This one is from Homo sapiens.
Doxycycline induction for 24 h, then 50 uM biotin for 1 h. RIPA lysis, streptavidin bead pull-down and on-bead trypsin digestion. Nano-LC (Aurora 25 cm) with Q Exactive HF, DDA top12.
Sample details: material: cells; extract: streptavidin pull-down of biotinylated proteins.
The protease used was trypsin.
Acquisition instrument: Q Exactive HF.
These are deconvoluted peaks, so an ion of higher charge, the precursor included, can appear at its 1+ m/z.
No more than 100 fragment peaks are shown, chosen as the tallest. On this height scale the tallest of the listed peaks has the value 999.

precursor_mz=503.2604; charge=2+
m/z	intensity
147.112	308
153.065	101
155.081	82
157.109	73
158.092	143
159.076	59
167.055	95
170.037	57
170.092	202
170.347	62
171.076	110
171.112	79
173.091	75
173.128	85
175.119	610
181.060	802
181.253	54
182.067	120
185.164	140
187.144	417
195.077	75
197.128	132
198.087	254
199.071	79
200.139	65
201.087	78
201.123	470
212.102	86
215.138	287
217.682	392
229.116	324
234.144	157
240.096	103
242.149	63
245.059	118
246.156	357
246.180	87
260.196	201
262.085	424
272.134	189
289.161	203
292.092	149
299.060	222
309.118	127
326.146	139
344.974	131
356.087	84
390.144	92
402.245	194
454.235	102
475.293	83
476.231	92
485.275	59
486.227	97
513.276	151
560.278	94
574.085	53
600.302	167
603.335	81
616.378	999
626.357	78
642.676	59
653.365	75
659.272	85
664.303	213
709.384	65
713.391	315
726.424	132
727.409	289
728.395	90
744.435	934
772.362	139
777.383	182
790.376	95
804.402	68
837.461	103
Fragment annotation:
mz,ion
175.119,y1 +R
289.161,y2 +N
402.245,y3 +I
616.378,y5 +IT
744.435,y6 +Q
262.085,b2 +NM[Oxidation]
390.144,b3 +Q
157.109,y1-H2O
158.092,y1-NH3
272.134,y2-NH3
726.424,y6-H2O
727.409,y6-NH3
198.087,b2-CH4SO
245.059,b2-NH3
326.146,b3-CH4SO
653.365,b6-CH4SO
Likeliest peptide: NM[Oxidation]QITINR [0.99]
Mods: oxidation on M2
Theoretical neutral mass: 1004.5073 Da
Protein match: von Willebrand factor A domain-containing protein 8 (VWA8, A3KMH1)
Taxon: Homo sapiens
Precursor neutral mass: 1004.506 Da
Order not shown by the fragments: N1-M2, I4-T5